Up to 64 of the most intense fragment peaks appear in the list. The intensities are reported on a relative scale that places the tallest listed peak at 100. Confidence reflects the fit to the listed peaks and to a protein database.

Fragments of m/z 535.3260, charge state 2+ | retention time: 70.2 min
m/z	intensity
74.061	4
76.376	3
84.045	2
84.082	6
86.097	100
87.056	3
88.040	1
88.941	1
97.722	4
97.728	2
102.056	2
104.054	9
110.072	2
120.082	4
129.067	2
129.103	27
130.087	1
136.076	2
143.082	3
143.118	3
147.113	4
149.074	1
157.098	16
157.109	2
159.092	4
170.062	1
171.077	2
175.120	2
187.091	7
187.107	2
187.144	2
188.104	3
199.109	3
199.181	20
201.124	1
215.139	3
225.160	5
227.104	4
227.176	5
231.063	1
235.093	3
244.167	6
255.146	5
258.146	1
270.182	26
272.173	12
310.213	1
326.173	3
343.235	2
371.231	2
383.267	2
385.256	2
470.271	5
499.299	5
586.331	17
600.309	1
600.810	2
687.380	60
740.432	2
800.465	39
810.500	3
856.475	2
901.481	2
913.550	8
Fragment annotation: 175.120 is y(1) +R | 272.173 is y(2) +P | 385.256 is y(3) +I | 499.299 is y(4) +N | 586.331 is y(5) +S | 687.380 is y(6) +T | 800.465 is y(7) +I | 913.550 is y(8) +I | 157.098 is b(2) +GV | 270.182 is b(3) +I | 383.267 is b(4) +I | 157.109 is y(1)-H2O | 255.146 is y(2)-NH3 | 129.103 is a(2) | 187.144 is internal-IT-CO | 199.181 is internal-II-CO | 215.139 is internal-IT | 227.176 is internal-II | 74.061 is imm. T | 86.097 is imm. L/I | 87.056 is imm. N
Likeliest peptide: GVIITSNIPR - 0.99
Calculated mass: 1068.6291 Da
Matched intensity: 75%
Bond coverage: 8 of 9
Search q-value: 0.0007
Protein match: Uncharacterized protein (NEMVEDRAFT_v1g114899, A7SE54)
Residues: 52-61
Species: Nematostella vectensis

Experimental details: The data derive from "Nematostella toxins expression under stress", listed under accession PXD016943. The sample was taken from Nematostella vectensis. Recorded for this sample: material: whole polyps (3 females pooled); strain: North Carolina population; treatment: control (20 °C, normal conditions). The digestion used trypsin. MS instrument: Q Exactive | fragmentation: HCD.